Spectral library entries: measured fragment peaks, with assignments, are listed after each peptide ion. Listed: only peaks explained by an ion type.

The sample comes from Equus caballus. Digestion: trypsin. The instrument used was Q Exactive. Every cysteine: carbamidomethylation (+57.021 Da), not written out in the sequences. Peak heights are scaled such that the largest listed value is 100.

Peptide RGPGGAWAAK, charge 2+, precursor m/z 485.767
(129.103 98%) <y1-H2O>
(130.087 81%) <y1-NH3>
(147.113 100%) <y1>
(159.092 77%) <immonium W>
(197.104 5%) <b2-NH3>
(200.140 12%) <y2-H2O>
(201.124 8%) <y2-NH3>
(218.151 56%) <y2>
(289.188 16%) <y3>
(341.675 16%) <b7^2>
(377.194 5%) <b8^2>
(425.226 6%) <b5>
(468.269 18%) <a6>
(475.267 4%) <y4>
(496.264 69%) <b6>
(654.349 35%) <a7>
(665.314 5%) <b7-NH3>
(682.344 61%) <b7>
(725.386 61%) <a8>
(753.381 52%) <b8>
(796.423 52%) <a9>
(824.418 30%) <b9>
Chance of being right: 99%

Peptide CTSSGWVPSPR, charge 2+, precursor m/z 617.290
(133.044 74%) <a1>
(159.092 20%) <immonium W>
(175.119 46%) <y1>
(234.091 46%) <a2>
(244.075 20%) <b2-H2O>
(255.146 35%) <y2-NH3>
(262.086 30%) <b2>
(272.172 18%) <y2>
(331.108 17%) <b3-H2O>
(456.258 100%) <y4>
(555.325 35%) <y5>
(741.407 18%) <y6>
(798.426 29%) <y7>
(885.457 38%) <y8>
(972.494 81%) <y9>
Chance of being right: 99%

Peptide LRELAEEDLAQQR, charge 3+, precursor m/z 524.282
(101.072 23%) <immonium Q>
(102.056 57%) <immonium E>
(127.087 28%) <b2-NH3^2>
(158.093 36%) <y1-NH3>
(175.120 68%) <y1>
(253.166 16%) <b2-NH3>
(286.152 18%) <y2-NH3>
(303.178 20%) <y2>
(431.238 55%) <y3>
(502.274 100%) <y4>
(555.363 19%) <a5>
(583.358 37%) <b5>
(615.359 40%) <y5>
(712.399 38%) <b6>
(730.385 24%) <y6>
(956.473 59%) <b8>
Chance of being right: 99%

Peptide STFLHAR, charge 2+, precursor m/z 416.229
(110.072 39%) <immonium H>
(112.088 5%) <immonium R-NH3>
(120.081 100%) <immonium F>
(158.093 5%) <y1-NH3>
(161.093 22%) <a2>
(171.077 9%) <b2-H2O>
(175.120 40%) <y1>
(189.088 15%) <b2>
(209.104 9%) <internal-HA>
(246.157 19%) <y2>
(248.654 8%) <y4^2>
(251.152 7%) <internal-LH>
(318.146 13%) <b3-H2O>
(322.188 9%) <y5^2>
(366.189 11%) <y3-NH3>
(383.216 48%) <y3>
(398.219 8%) <internal-FLH>
(496.301 38%) <y4>
(643.369 36%) <y5>
Chance of being right: 99%

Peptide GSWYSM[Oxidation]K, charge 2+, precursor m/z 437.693
(117.066 14%) <a2>
(129.103 29%) <y1-H2O>
(130.087 12%) <y1-NH3>
(136.076 13%) <immonium Y>
(145.061 11%) <b2>
(147.113 16%) <y1>
(159.092 100%) <immonium W>
(230.150 9%) <y2-CH4SO>
(235.075 4%) <internal-SM[Oxidation]>
(246.125 8%) <internal-SW-CO>
(274.119 4%) <internal-SW>
(294.149 11%) <y2>
(313.130 6%) <b3-H2O>
(317.183 18%) <y3-CH4SO>
(357.152 11%) <y5-NH3^2>
(381.181 22%) <y3>
(480.247 28%) <y4-CH4SO>
(544.245 22%) <y4>
(666.326 6%) <y5-CH4SO>
(730.324 4%) <y5>
Chance of being right: 99%